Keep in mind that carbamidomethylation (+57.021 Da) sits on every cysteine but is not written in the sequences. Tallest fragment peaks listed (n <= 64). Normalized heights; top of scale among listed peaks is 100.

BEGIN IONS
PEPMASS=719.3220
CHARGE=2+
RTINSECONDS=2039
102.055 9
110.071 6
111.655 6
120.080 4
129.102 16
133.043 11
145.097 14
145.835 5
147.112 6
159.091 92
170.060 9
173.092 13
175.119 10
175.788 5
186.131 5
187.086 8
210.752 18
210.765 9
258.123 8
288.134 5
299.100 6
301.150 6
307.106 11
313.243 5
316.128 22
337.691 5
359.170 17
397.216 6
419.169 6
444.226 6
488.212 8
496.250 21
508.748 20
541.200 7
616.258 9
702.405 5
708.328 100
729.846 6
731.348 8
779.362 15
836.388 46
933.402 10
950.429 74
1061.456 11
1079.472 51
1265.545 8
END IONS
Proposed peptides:
1. TAWENGAPDYTGR, 0.99
Mods: none
Precursor mass error: -1.8 ppm
Explained intensity: 72%
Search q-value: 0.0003
Protein: glycogenin glucosyltransferase (LOC116291870, A0A6P8HJB6)
Protein positions: 405-417
Observed mass: 1436.629 Da
Peak identities:
175.12 y1
496.25 y4
708.33 y6
779.36 y7
836.39 y8
950.43 y9
1079.47 y10
1265.55 y11
173.09 b2
359.17 b3
488.21 b4
933.40 y9-NH3
1061.46 y10-H2O
145.10 a2
258.12 AW internal
288.13 WE-CO internal
316.13 WE internal
102.06 Imm-E
159.09 Imm-W

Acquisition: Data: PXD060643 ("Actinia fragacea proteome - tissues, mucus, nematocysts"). The sample comes from Actinia fragacea. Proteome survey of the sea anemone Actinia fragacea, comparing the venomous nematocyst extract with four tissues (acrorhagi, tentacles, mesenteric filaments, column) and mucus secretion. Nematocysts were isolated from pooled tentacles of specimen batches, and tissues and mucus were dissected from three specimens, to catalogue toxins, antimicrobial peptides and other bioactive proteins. Sample details: extract: SDT buffer protein extract, trypsin digest. Peptides were produced with trypsin as the protease. Mass spectrometer: Q Exactive HF.